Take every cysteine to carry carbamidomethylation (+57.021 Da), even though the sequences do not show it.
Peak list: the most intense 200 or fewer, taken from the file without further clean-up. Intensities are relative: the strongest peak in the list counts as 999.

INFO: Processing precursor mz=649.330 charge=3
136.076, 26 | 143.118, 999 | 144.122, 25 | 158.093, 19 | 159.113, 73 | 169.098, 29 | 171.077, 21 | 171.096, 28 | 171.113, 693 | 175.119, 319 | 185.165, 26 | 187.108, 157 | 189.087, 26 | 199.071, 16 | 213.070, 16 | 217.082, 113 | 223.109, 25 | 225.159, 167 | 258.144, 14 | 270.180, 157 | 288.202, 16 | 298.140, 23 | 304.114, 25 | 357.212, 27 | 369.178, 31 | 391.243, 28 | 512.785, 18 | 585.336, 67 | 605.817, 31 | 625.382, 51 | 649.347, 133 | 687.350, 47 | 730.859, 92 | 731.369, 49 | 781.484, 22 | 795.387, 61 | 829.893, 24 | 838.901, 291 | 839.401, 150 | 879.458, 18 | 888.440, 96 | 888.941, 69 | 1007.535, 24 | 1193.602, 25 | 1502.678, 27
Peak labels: 136.08 immonium Y; 143.12 a2; 144.12 a2 M+1; 158.09 y1-NH3; 159.11 internal VS-CO; 169.10 internal VS-H2O; 171.11 b2; 175.12 y1; 187.11 internal VS; 189.09 internal SE-CO; 199.07 internal SE-H2O; 217.08 internal SE; 270.18 b3; 288.20 y2; 304.11 internal SES; 357.21 b4; 391.24 y6++; 512.79 y9++; 605.82 y11++; 625.38 y5; 687.35 y12++; 730.86 y13++; 781.48 y6; 795.39 y14++; 829.89 b16++; 838.90 y15++; 839.40 y15++ M+1; 888.44 y16++; 888.94 y16++ M+1; 1007.54 y9-NH3; 1193.60 y11-NH3
Possible peptides:
1) GLVSESYGEGADRHTVLR (99%)
PTMs: none
Theoretical neutral mass: 1944.9654 Da
Intensity explained: 85%
Backbone bonds with an ion: 11 of 17
Measured neutral mass: 1944.968 Da

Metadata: The sample is from Microbacterium sp. The sample: strain: HG3. Enzyme: trypsin. For these measurements the instrument was Q Exactive HF.